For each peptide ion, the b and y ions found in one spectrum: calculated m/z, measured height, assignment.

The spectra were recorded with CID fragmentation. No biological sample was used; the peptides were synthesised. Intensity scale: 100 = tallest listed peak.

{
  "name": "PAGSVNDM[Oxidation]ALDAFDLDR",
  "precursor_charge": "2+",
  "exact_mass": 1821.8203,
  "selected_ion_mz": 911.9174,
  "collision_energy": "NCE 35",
  "mzs": [290.15, 313.15, 403.23, 412.22, 482.74, 518.26, 526.26, 591.78, 641.29, 649.29, 665.33, 706.31, 736.36, 755.85, 788.32, 799.36, 827.87, 851.39, 859.36, 863.39, 964.47, 972.45, 1035.51, 1087.47, 1158.51, 1182.55, 1297.57, 1305.58, 1411.62, 1420.60, 1510.68, 1533.69, 1597.72, 1648.72, 1654.74, 1725.77],
  "intensities": [3, 5, 34, 7, 2, 39, 11, 2, 41, 3, 36, 9, 100, 4, 6, 6, 9, 74, 10, 8, 40, 14, 41, 41, 7, 46, 23, 5, 47, 15, 8, 3, 4, 11, 5, 1],
  "label": ["y2", "b4", "y3", "b5", "y8^2+", "y4", "b6", "y10^2+", "b7", "y11^2+", "y5", "y12^2+", "y6", "y13^2+", "b8", "y14^2+", "y15^2+", "y7", "b9", "y16^2+", "y8", "b10", "y9", "b11", "b12", "y10", "y11", "b13", "y12", "b14", "y13", "b15", "y14", "b16", "y15", "y16"]
}

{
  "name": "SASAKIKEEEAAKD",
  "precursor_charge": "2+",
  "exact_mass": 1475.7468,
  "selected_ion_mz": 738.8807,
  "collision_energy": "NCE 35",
  "mzs": [246.11, 262.14, 333.18, 404.21, 445.24, 533.26, 537.28, 558.32, 572.80, 580.81, 608.31, 659.85, 662.30, 672.36, 686.42, 695.36, 791.34, 815.46, 919.44, 944.50, 1032.52, 1073.55, 1144.58, 1160.62, 1215.62],
  "intensities": [1, 1, 2, 10, 4, 5, 1, 13, 5, 3, 17, 30, 16, 100, 14, 7, 8, 14, 17, 11, 14, 11, 13, 2, 26],
  "label": ["b3", "y2", "y3", "y4", "b5", "y5", "b10^2+", "b6", "b11^2+", "y10^2+", "b12^2+", "y12^2+", "y6", "b13^2+", "b7", "y13^2+", "y7", "b8", "y8", "b9", "y9", "b10", "b11", "y10", "b12"]
}

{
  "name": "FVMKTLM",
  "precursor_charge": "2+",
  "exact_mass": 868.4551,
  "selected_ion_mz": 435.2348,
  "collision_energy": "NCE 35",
  "mzs": [150.06, 247.14, 360.71, 361.70, 378.18, 492.29, 607.33, 623.33, 720.41, 722.39],
  "intensities": [5, 34, 1, 1, 2, 6, 1, 100, 14, 3],
  "label": ["y1", "b2", "b6^2+", "y6^2+", "b3", "y4", "b5", "y5", "b6", "y6"]
}

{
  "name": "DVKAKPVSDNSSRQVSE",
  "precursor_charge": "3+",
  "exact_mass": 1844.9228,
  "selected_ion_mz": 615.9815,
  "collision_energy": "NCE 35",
  "mzs": [215.10, 235.09, 343.20, 369.73, 396.70, 413.25, 414.23, 453.72, 462.22, 470.76, 511.23, 527.78, 542.33, 554.75, 571.30, 604.28, 639.38, 652.81, 692.86, 705.35, 716.85, 738.45, 752.37, 756.89, 792.38, 806.43, 816.42, 825.48, 849.94, 906.43, 940.51, 1021.45, 1108.49],
  "intensities": [4, 24, 2, 4, 4, 5, 13, 5, 9, 55, 7, 11, 31, 13, 24, 44, 4, 20, 11, 22, 11, 9, 76, 27, 53, 100, 82, 4, 49, 40, 5, 5, 5],
  "label": ["b2", "y2", "b3", "b7^2+", "y7^2+", "b8^2+", "b4", "y8^2+", "y4", "b9^2+", "y9^2+", "b10^2+", "b5", "y10^2+", "b11^2+", "y11^2+", "b6", "y12^2+", "b13^2+", "y6", "y13^2+", "b7", "y14^2+", "b14^2+", "y7", "b15^2+", "y15^2+", "b8", "b16^2+", "y8", "b9", "y9", "y10"]
}

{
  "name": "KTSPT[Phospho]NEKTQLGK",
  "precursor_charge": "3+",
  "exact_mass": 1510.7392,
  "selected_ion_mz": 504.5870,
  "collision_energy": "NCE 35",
  "mzs": [204.13, 230.15, 273.67, 317.22, 337.71, 355.15, 402.23, 414.23, 419.67, 445.28, 459.26, 483.72, 534.24, 546.32, 549.76, 595.25, 598.27, 641.81, 654.81, 674.42, 683.32, 692.33, 803.46, 838.33, 917.51],
  "intensities": [5, 7, 2, 6, 8, 1, 2, 12, 2, 6, 13, 21, 2, 18, 33, 12, 24, 42, 4, 11, 30, 100, 2, 3, 1],
  "label": ["y2", "b2", "y5^2+", "y3", "y6^2+", "b6^2+", "y7^2+", "b4", "b7^2+", "y4", "y8^2+", "b8^2+", "b9^2+", "y5", "y9^2+", "b5", "b10^2+", "y11^2+", "b11^2+", "y6", "b12^2+", "y12^2+", "y7", "b7", "y8"]
}

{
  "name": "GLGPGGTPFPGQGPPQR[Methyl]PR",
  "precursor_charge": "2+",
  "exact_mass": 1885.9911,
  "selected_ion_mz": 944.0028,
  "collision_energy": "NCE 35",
  "mzs": [272.17, 325.19, 382.21, 439.23, 442.29, 503.78, 540.28, 552.31, 570.35, 625.84, 637.33, 667.40, 674.37, 753.40, 764.45, 784.40, 808.42, 821.47, 830.44, 856.95, 858.95, 881.45, 915.49, 949.53, 1006.55, 1066.53, 1103.61, 1123.55, 1220.61, 1250.68, 1347.73, 1445.72, 1448.78, 1505.80, 1562.82, 1615.83, 1712.89, 1716.89],
  "intensities": [12, 4, 8, 21, 5, 45, 11, 26, 6, 7, 9, 8, 83, 21, 50, 20, 17, 88, 58, 3, 80, 19, 100, 2, 11, 9, 44, 16, 12, 3, 43, 3, 2, 1, 3, 22, 12, 3],
  "label": ["y2", "b4", "b5", "b6", "y3", "y9^2+", "b7", "y10^2+", "y4", "y11^2+", "b8", "y5", "y12^2+", "y14^2+", "y6", "b9", "b17^2+", "y7", "y16^2+", "b18^2+", "y17^2+", "b10", "y18^2+", "y8", "y9", "b12", "y10", "b13", "b14", "y11", "y12", "b16", "y13", "y14", "y15", "b17", "b18", "y17"]
}

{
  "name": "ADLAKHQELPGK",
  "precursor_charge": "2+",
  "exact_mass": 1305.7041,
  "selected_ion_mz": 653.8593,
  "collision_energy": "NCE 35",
  "mzs": [204.13, 300.16, 301.19, 371.19, 404.72, 414.27, 468.77, 499.29, 503.77, 504.29, 543.31, 552.30, 560.83, 580.81, 618.34, 636.35, 671.37, 764.40, 808.43, 893.45, 936.53, 1006.53, 1007.56, 1160.61],
  "intensities": [5, 10, 60, 14, 1, 22, 7, 5, 2, 11, 9, 10, 57, 10, 19, 30, 10, 7, 55, 20, 10, 100, 56, 3],
  "label": ["y2", "b3", "y3", "b4", "y7^2+", "y4", "y8^2+", "b5", "b9^2+", "y9^2+", "y5", "b10^2+", "y10^2+", "b11^2+", "y11^2+", "b6", "y6", "b7", "y7", "b8", "y8", "b9", "y9", "b11"]
}

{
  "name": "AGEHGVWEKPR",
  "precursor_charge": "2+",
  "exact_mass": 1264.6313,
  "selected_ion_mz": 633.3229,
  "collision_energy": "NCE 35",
  "mzs": [272.17, 276.13, 395.17, 400.27, 436.24, 452.19, 504.77, 529.31, 546.27, 551.26, 569.29, 597.80, 715.39, 737.34, 814.46, 866.38, 871.48, 994.47, 1008.54, 1091.53],
  "intensities": [11, 2, 12, 28, 3, 10, 100, 13, 1, 33, 10, 11, 54, 13, 21, 30, 65, 15, 6, 3],
  "label": ["y2", "b6^2+", "b4", "y3", "y7^2+", "b5", "y8^2+", "y4", "b10^2+", "b6", "y9^2+", "y10^2+", "y5", "b7", "y6", "b8", "y7", "b9", "y8", "b10"]
}

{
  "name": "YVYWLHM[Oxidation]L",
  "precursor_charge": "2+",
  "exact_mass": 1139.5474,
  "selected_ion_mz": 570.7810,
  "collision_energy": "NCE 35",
  "mzs": [263.14, 279.14, 416.20, 426.20, 439.72, 489.25, 505.23, 529.28, 612.28, 715.36, 725.37, 862.42, 878.42, 977.49],
  "intensities": [30, 2, 13, 12, 21, 8, 5, 17, 7, 22, 5, 2, 100, 3],
  "label": ["b2", "y2", "y3", "b3", "y6^2+", "y7^2+", "b7^2+", "y4", "b4", "y5", "b5", "b6", "y6", "y7"]
}

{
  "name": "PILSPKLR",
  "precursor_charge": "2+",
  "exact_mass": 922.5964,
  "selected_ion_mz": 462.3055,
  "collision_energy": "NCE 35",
  "mzs": [175.12, 211.14, 257.18, 288.20, 300.70, 324.23, 357.24, 411.26, 413.78, 416.30, 508.31, 513.35, 600.38, 636.41, 713.47, 749.49, 826.55],
  "intensities": [2, 32, 2, 2, 1, 11, 11, 9, 11, 2, 4, 28, 43, 4, 100, 2, 5],
  "label": ["y1", "b2", "y4^2+", "y2", "y5^2+", "b3", "y6^2+", "b4", "y7^2+", "y3", "b5", "y4", "y5", "b6", "y6", "b7", "y7"]
}